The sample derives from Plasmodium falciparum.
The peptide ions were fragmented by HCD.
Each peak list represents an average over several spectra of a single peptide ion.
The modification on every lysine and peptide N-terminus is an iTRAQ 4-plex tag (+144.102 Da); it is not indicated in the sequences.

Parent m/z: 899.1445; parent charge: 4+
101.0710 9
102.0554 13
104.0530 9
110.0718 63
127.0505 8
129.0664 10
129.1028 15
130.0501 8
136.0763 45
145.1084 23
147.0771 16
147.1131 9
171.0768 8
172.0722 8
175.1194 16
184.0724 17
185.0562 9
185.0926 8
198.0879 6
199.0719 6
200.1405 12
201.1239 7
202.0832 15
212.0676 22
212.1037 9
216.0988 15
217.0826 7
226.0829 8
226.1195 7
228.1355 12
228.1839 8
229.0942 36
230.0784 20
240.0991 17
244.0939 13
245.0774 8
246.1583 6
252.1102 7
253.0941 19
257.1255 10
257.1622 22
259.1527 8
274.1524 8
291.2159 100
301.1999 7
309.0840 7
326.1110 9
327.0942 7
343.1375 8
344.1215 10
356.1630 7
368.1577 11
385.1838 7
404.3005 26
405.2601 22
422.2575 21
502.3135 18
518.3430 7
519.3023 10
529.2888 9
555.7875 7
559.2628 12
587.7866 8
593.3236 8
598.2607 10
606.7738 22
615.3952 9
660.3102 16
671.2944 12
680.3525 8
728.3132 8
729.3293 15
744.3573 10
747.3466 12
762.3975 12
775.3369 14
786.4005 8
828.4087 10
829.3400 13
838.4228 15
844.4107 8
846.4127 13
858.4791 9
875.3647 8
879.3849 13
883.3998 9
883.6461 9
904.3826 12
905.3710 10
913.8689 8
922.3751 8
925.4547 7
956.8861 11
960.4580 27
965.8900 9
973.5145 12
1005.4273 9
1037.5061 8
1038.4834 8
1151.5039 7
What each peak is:
- 101.0710: immonium Q
- 102.0554: immonium E
- 104.0530: immonium M
- 110.0718: immonium H
- 145.1084: intact tag
- 246.1583: a1
- 274.1524: b1
- 291.2159: y1
- 404.3005: y2
- 555.7875: y8-CH4SO++
- 559.2628: b4
- 587.7866: y8++
- 598.2607: b10-NH3++
- 606.7738: b10++
- 615.3952: y4-CH4SO
- 660.3102: b5
- 671.2944: b11++
- 728.3132: b12++
- 729.3293: b6-H2O
- 747.3466: b6
- 828.4087: b7-H2O
- 829.3400: b14++
- 846.4127: b7
- 858.4791: y6-CH4SO
- 913.8689: b16-NH3++
- 922.3751: b16++
- 956.8861: b17-H2O++
- 960.4580: b8
- 965.8900: b17++
- 973.5145: y7-CH4SO
- 1037.5061: y7
Best hit: EGNNTSVNHDENSDADSLFNDHDENM[Oxidation]QLK - secure
Chemical formula: C139[13C]6H221N43[15N]2O60S; Share of listed intensity explained: 39%